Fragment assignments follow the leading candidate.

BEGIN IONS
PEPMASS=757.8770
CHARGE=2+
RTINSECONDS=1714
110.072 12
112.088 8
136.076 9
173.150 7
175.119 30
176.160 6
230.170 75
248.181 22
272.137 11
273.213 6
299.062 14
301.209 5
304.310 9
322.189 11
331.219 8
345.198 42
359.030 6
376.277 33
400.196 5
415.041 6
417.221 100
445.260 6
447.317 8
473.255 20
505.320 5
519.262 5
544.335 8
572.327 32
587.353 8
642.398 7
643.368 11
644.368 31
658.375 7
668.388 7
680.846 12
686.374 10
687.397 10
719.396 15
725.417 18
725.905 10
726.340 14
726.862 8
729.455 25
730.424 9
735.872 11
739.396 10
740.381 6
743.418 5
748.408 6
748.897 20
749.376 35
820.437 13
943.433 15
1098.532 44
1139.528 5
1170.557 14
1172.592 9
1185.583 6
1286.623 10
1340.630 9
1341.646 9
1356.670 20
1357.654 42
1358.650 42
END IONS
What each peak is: 112.088 = R-NH3 immonium, 136.076 = Y immonium, 175.119 = y1, 230.170 = whole tag, 272.137 = y2-NH3, 345.198 = b1, 400.196 = y4-NH3, 417.221 = y4, 445.260 = a2, 473.255 = b2, 544.335 = a3, 572.327 = b3, 719.396 = b4, 820.437 = b5, 943.433 = y8, 1098.532 = b7, 1170.557 = y10, 1340.630 = b10
Peptide call: [TMT6plex]-DQVFTYN[Deamidated]GANR
ID confidence: almost certain, 99%
PTMs: a TMT 6/10/11-plex tag on the N-terminus and deamidation on N7
Mass error: +2.0 ppm
Backbone bonds with an ion: 7 of 10
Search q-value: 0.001
Protein's organism: Rattus norvegicus
Residues the ladder does not order: Y6-N7, G8-N10

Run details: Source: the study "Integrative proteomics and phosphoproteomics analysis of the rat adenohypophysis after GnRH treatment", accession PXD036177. Sample from Rattus norvegicus. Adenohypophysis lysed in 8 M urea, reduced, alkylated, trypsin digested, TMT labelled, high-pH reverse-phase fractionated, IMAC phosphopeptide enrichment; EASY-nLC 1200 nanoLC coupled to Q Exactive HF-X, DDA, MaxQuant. The sample: material: adenohypophysis; multiplexed conditions: negative control and GnRH (gonadorelin) treated. Proteins were subjected to digestion with trypsin. Fragmented by HCD.